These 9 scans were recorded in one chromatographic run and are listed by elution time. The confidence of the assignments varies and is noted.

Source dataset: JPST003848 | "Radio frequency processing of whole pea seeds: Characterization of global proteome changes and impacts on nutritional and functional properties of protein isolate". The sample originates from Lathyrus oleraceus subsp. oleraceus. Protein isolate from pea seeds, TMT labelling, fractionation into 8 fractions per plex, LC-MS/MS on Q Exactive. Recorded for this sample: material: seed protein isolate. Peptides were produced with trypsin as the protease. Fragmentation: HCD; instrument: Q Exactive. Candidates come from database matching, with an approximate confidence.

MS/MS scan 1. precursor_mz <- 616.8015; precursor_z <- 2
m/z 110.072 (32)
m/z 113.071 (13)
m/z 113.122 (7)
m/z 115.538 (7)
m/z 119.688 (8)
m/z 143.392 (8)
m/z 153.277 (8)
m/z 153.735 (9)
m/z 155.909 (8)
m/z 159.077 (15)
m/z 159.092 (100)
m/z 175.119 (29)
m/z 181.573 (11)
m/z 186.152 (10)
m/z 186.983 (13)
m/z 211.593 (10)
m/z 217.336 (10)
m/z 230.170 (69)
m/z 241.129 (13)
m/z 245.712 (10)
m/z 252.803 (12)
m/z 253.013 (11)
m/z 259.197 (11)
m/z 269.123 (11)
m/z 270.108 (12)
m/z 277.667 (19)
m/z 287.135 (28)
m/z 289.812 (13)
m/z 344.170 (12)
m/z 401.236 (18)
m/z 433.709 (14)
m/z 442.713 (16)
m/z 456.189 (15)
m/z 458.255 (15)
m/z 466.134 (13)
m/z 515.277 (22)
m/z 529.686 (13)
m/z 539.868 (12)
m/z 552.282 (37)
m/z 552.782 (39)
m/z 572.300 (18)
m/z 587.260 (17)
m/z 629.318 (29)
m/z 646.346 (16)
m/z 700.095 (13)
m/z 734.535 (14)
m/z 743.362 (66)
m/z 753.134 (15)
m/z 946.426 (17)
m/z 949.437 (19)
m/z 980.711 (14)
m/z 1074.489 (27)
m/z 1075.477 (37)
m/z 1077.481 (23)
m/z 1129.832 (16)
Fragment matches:
ion	m/z
b3 +(tmt)-GGG	401.24
b4 +G	458.26
b5 +G	515.28
b6 +G	572.30
b7 +G	629.32
b8 +N	743.36
y2-NH3	287.14
y4-NH3	587.26
a1	259.20
imm W	159.09
tag ion	230.17
First choice: (tmt)-GGGGGGGNWRE
Estimated confidence: 85%
Formula: C48[13C]4H78N17[15N]O17; Observed mass: 1231.588 Da

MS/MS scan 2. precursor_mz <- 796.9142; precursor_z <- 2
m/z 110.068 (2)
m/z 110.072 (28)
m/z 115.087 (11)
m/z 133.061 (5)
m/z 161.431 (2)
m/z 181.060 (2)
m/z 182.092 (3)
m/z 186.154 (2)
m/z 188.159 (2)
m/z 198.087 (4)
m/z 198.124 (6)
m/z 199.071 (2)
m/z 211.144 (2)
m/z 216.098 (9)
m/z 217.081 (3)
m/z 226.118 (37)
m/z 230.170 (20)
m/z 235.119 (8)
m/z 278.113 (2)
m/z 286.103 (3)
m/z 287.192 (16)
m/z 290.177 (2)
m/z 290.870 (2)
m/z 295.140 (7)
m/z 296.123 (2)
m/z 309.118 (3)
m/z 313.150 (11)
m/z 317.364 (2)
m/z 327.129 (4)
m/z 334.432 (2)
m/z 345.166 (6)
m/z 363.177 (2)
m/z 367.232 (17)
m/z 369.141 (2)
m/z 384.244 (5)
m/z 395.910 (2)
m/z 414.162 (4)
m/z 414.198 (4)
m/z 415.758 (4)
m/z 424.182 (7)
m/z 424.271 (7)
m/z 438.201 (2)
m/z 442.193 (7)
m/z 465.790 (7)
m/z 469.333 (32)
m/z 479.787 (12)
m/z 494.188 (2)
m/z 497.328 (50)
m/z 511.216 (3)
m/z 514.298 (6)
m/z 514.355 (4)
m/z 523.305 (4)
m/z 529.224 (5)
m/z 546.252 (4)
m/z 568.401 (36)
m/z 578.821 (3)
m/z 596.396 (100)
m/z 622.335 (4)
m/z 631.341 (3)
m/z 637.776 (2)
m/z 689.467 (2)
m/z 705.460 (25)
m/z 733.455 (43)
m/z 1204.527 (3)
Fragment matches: none made
First choice: no confident match
Observed mass: 1591.814 Da

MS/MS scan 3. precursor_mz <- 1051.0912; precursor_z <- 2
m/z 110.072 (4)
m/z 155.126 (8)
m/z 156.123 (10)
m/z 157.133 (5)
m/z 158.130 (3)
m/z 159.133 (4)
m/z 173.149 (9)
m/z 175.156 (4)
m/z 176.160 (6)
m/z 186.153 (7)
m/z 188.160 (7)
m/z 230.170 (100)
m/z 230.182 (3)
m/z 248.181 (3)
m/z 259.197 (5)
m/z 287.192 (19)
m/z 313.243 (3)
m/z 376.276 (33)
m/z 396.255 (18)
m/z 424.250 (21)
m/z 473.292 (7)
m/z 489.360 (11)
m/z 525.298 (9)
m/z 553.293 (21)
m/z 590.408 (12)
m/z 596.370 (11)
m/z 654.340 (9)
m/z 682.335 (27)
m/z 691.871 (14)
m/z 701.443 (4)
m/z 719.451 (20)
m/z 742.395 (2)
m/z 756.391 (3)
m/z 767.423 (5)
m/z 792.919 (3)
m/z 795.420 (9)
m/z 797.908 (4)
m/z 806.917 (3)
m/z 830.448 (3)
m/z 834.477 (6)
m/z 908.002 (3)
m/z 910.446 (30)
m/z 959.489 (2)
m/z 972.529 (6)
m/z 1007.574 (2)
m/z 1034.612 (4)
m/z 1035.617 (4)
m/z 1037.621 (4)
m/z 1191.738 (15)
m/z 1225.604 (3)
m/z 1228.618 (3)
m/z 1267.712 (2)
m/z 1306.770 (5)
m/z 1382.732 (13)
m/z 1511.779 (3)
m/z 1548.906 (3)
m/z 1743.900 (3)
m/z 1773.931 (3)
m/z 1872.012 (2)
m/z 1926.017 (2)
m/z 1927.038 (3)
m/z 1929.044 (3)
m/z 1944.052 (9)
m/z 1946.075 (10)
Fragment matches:
ion	m/z
y1 +K(tmt)	376.28
y2 +L	489.36
y3 +T	590.41
y4 +E	719.45
y5 +D	834.48
y6 +K(tmt)	1191.74
y6++	596.37
y7 +D	1306.77
y11++	908.00
b1 +(tmt)-G	287.19
b2 +H	424.25
b3 +E	553.29
b4 +E	682.34
b5 +I	795.42
b6 +D	910.45
b7 +K(tmt)	1267.71
b8 +D	1382.73
b8++	691.87
b9 +E	1511.78
b9++	756.39
b10++ +T	806.92
y4-H2O	701.44
b10-H2O++	797.91
a1	259.20
a2	396.26
a3	525.30
a4	654.34
a5	767.42
int DK(tmt)	473.29
imm H	110.07
tag ion	230.17
First choice: (tmt)-GHEEIDK(tmt)DETLK(tmt)
Estimated confidence: 99%
Formula: C83[13C]12H156N19[15N]3O30; Observed mass: 2100.168 Da

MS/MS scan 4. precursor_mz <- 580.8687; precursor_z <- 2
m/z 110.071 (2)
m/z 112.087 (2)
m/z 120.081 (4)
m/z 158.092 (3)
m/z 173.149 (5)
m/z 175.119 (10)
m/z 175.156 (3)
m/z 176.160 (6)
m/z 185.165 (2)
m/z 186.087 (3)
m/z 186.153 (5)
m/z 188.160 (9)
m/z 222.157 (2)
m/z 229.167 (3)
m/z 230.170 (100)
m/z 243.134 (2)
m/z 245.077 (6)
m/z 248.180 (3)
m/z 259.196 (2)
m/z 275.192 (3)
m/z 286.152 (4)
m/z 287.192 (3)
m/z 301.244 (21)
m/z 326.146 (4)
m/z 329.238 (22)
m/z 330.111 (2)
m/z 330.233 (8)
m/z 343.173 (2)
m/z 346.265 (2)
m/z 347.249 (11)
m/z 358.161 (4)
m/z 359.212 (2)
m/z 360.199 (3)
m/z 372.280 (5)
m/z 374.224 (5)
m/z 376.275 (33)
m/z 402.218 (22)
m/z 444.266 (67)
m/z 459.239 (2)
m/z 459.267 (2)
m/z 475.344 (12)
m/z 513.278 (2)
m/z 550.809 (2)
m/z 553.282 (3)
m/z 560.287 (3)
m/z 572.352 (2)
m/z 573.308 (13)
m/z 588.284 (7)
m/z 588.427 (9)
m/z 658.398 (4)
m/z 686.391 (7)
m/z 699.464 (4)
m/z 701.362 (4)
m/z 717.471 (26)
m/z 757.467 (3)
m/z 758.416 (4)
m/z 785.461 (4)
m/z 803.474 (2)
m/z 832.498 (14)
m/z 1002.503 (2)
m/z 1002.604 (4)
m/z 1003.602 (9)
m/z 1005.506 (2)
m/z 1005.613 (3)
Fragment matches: none made
First choice: no peptide assigned
Observed mass: 1159.723 Da

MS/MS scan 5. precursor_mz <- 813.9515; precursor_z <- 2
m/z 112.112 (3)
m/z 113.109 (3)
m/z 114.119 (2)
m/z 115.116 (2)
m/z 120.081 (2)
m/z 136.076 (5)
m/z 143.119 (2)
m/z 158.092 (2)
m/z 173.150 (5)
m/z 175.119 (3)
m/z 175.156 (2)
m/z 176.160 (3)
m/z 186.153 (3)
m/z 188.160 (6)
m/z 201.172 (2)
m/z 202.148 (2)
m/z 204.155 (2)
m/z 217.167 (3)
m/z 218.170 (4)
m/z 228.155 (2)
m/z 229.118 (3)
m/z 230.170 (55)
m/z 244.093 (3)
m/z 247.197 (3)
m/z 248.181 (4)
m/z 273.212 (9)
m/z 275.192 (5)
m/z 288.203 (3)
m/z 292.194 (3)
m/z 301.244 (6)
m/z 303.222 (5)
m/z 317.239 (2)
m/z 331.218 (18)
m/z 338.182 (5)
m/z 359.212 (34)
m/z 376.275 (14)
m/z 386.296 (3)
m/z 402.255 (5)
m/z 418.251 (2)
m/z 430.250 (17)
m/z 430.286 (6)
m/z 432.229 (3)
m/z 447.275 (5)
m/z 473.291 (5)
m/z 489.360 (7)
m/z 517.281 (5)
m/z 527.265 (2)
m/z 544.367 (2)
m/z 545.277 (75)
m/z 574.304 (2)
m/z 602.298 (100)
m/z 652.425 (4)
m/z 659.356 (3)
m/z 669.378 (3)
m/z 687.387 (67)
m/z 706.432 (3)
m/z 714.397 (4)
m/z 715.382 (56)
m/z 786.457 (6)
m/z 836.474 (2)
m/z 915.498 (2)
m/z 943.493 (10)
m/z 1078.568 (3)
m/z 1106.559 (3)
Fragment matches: none made
First choice: unassigned
Observed mass: 1625.888 Da

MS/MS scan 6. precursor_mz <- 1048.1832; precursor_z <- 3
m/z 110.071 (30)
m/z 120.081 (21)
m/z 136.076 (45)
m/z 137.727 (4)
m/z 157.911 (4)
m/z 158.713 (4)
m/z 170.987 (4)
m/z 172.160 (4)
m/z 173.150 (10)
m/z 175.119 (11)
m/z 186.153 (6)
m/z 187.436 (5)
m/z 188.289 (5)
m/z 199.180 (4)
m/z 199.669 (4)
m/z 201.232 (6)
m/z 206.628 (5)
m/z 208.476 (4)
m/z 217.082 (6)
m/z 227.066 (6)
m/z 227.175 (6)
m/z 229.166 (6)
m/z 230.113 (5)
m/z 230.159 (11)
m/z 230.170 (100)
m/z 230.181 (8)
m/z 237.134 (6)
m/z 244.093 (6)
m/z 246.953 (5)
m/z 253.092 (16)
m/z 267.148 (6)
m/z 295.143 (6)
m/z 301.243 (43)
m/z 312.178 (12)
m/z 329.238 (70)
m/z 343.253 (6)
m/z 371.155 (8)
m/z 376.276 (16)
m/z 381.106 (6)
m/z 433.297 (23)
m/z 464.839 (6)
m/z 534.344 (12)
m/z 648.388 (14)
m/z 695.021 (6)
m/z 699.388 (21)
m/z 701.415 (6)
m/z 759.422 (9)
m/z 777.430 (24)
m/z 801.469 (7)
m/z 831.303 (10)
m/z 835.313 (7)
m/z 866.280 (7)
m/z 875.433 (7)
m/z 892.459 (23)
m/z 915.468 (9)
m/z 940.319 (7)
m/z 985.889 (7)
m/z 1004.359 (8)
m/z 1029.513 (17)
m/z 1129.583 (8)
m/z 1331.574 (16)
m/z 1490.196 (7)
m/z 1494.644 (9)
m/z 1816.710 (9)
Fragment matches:
ion	m/z
y1 +K(tmt)	376.28
y2 +G	433.30
y3 +T	534.34
y4 +N	648.39
y5 +E	777.43
y6 +D	892.46
y7 +H	1029.51
b1 +(tmt)-V	329.24
b5	699.39
b7 +SE	915.47
b11	1331.57
b12 +Y	1494.64
y5-H2O	759.42
y6-NH3	875.43
a1	301.24
int LI-CO	199.18
int TD	217.08
int LI	227.18
int VH	237.13
int EN	244.09
int HD	253.09
int FF-CO	267.15
int FF	295.14
int PGTD	371.16
imm H	110.07
imm F	120.08
imm Y	136.08
tag ion	230.17
First choice: (tmt)-VPGTDSEEDDGYLIFFVHDENTGK(tmt)
Estimated confidence: 99%
Formula: C134[13C]8H210N30[15N]2O48; Observed mass: 3141.528 Da

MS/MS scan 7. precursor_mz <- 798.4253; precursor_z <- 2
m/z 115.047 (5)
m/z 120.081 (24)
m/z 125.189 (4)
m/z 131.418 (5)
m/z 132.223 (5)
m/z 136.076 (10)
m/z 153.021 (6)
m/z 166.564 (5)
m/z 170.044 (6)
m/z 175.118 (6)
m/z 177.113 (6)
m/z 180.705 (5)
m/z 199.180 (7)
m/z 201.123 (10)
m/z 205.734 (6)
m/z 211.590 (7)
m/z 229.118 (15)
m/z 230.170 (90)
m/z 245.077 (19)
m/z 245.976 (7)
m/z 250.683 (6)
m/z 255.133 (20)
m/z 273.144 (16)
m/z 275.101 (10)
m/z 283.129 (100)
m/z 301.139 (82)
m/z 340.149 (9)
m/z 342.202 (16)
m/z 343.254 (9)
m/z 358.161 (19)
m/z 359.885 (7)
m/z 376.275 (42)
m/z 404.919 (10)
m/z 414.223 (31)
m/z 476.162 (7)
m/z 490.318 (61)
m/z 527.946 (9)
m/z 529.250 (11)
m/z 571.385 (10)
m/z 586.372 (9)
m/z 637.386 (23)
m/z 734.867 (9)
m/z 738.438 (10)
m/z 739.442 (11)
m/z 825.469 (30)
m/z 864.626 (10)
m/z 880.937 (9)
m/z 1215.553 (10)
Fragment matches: none made
First choice: unidentified
Observed mass: 1594.836 Da

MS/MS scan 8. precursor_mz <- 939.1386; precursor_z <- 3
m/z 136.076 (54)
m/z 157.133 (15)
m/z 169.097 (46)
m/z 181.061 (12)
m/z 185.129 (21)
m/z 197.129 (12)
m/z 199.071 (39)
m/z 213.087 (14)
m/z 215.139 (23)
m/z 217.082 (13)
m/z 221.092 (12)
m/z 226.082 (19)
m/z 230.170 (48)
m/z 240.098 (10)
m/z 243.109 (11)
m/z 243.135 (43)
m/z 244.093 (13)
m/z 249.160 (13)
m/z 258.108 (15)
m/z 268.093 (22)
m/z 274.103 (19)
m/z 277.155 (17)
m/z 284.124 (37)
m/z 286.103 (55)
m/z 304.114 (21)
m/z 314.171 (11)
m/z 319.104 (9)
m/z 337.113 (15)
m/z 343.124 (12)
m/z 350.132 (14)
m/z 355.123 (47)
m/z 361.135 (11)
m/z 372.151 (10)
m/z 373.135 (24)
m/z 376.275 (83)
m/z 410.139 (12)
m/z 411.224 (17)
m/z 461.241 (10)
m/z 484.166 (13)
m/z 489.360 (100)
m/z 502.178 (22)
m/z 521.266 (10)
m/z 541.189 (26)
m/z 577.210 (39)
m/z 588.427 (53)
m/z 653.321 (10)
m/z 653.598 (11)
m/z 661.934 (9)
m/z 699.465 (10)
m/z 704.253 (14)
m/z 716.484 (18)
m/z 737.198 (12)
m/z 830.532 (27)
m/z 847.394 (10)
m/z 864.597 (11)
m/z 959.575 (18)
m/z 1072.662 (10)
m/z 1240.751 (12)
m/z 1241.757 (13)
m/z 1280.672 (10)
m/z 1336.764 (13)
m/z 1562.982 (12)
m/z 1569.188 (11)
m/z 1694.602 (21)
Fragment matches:
ion	m/z
y1 +K(tmt)	376.28
y2 +L	489.36
y3 +V	588.43
y4 +Q	716.48
y5 +N	830.53
y6 +E	959.58
y7 +L	1072.66
y9 +PA	1240.75
b2 +(ac)-SS	217.08
b3 +S	304.11
b6 +SEG	577.21
y4-NH3	699.47
b2-H2O	199.07
b3-H2O	286.10
b4-H2O	373.14
b5-H2O	502.18
int AI-CO	157.13
int PA	169.10
int AI	185.13
int DP	213.09
int IE-CO	215.14
int GY	221.09
int EN-H2O	226.08
int NQ	243.11
int IE	243.14
int EN	244.09
int LY-CO	249.16
int SEG	274.10
int LY	277.16
int DPA	284.12
int AIE	314.17
int SSEG	361.14
int ENQ	372.15
int YMD	410.14
int PALE	411.22
int PALENQ	653.32
imm Y	136.08
tag ion	230.17
y9 isotope	1241.76
First choice: (ac)-SSSSEGYAIELYMDPALENQVLK(tmt)
Estimated confidence: 99%
Formula: C121[13C]4H196N27[15N]O43S; Observed mass: 2814.394 Da

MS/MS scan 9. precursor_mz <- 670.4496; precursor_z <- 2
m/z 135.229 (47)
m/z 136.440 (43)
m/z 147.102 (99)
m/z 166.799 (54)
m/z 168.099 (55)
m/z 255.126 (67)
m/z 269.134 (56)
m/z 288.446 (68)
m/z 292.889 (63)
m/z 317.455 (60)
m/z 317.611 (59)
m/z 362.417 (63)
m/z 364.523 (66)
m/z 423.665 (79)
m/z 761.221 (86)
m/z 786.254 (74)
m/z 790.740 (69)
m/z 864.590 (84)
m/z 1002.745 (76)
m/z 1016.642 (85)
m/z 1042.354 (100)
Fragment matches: none made
First choice: unidentified
Observed mass: 1338.885 Da